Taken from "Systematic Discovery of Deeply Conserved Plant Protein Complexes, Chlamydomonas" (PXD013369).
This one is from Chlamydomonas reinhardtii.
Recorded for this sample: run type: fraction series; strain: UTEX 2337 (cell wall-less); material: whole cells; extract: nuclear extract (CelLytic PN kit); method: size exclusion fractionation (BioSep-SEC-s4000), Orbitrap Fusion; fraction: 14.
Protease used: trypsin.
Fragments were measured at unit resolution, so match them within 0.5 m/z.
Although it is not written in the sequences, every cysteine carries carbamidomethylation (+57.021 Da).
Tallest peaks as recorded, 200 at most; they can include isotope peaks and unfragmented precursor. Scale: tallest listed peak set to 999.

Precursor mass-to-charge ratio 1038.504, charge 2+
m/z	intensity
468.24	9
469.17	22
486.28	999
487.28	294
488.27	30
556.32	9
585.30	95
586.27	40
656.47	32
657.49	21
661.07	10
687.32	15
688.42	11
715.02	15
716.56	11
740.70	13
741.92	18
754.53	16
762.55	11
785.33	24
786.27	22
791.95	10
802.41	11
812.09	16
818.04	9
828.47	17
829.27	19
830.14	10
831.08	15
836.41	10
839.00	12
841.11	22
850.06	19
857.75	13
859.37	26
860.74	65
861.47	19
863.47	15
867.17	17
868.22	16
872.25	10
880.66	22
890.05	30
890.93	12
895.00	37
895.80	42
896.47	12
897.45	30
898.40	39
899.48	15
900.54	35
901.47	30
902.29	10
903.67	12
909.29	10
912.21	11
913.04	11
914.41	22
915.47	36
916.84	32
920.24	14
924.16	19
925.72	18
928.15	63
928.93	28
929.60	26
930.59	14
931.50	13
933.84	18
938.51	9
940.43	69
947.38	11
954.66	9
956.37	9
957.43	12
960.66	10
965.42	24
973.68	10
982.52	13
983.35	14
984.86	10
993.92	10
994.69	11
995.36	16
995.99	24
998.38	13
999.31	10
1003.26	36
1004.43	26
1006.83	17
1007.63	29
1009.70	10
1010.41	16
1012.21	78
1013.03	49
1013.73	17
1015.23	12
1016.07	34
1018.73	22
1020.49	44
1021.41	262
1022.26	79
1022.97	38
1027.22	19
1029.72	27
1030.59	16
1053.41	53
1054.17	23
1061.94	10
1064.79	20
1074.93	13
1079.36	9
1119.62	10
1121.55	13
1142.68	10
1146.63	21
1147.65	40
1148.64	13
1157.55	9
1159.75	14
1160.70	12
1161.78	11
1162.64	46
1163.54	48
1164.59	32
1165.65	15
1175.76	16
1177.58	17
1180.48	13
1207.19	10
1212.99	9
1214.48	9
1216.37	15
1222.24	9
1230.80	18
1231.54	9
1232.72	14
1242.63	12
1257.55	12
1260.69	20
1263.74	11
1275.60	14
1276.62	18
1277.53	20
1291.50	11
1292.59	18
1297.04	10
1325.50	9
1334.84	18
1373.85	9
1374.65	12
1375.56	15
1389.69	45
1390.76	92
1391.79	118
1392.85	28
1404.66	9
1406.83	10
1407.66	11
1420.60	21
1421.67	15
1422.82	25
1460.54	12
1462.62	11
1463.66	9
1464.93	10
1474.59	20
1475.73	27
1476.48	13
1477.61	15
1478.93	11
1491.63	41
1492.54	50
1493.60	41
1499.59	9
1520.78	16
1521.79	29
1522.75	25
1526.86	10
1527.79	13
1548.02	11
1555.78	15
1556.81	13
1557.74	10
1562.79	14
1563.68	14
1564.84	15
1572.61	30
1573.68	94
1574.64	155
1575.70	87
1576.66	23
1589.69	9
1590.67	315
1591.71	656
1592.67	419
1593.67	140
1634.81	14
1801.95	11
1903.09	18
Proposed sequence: LAEELMNLDM[Oxidation]DEAVPLTR
Confidence in the match: 0.99
Mods: oxidation on M10
Matched intensity: 30%
Bonds covered: 7 of 17
Order not shown by the fragments: L1-M6, N7-L8, D9-M10, P15-R18
Explained peaks: y4-NH3 = 469.17, y4 = 486.28, y4 13C = 487.28, y5 = 585.30, y5 13C = 586.27, y6 = 656.47, y7 = 785.33, b8-NH3 = 897.45, y8 = 900.54, b8 = 914.41, y10 = 1162.64, y12 = 1389.69, b12 = 1420.60, b12 13C = 1421.67, b13-NH3 = 1474.59, b13 = 1491.63, b14-H2O = 1572.61, b14-NH3 = 1573.68, b14 = 1590.67